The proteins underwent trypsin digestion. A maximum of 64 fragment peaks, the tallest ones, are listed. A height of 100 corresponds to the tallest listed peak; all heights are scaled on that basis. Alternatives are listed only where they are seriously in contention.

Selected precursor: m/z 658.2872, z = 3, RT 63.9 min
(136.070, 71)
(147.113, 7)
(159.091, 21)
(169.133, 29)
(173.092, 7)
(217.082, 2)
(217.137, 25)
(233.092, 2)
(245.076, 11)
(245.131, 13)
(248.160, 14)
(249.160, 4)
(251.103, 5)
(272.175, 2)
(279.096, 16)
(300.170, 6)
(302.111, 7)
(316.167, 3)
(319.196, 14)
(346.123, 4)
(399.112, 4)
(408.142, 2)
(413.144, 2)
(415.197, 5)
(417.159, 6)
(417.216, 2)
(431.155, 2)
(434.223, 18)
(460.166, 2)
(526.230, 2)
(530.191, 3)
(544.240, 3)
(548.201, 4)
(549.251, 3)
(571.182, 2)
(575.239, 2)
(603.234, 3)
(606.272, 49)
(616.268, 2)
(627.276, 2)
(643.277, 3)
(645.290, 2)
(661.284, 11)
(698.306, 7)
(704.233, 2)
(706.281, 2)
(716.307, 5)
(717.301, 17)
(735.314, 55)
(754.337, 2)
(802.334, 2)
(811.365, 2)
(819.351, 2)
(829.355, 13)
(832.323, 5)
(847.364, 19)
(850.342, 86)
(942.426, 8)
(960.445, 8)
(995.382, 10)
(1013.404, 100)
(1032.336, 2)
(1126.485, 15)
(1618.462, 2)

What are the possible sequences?
LMATEDWLYDEGDDATK
Estimated probability: 99%

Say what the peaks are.
| m/z | ion |
|---|---|
| 147.11 | y1 |
| 159.09 | W immonium |
| 173.09 | internal AT |
| 217.08 | internal ED-28 |
| 217.14 | a2 |
| 245.08 | internal ED |
| 245.13 | b2 |
| 248.16 | y2 |
| 251.10 | internal YD-28 |
| 272.18 | internal WL-28 |
| 279.10 | internal YD |
| 300.17 | internal WL |
| 302.11 | internal DW |
| 316.17 | b3 |
| 319.20 | y3 |
| 346.12 | internal TED |
| 408.14 | internal YDE |
| 413.14 | internal EDW-18 |
| 415.20 | internal DWL |
| 417.16 | y8-17^2 |
| 417.22 | b4 |
| 431.16 | internal EDW |
| 434.22 | y4 |
| 544.24 | internal EDWL |
| 549.25 | y5 |
| 606.27 | y6 |
| 643.28 | b6-18 |
| 661.28 | b6 |
| 717.30 | y7-18 |
| 735.31 | y7 |
| 832.32 | y8-18 |
| 847.36 | b7 |
| 850.34 | y8 |
| 960.45 | b8 |
| 1013.40 | y9 |
| 1126.49 | y10 |

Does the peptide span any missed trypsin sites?
None present.

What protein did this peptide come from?
Heat shock protein Hsp88 (SMACR_01721, A0A8S8ZYJ1), residues 609 to 625.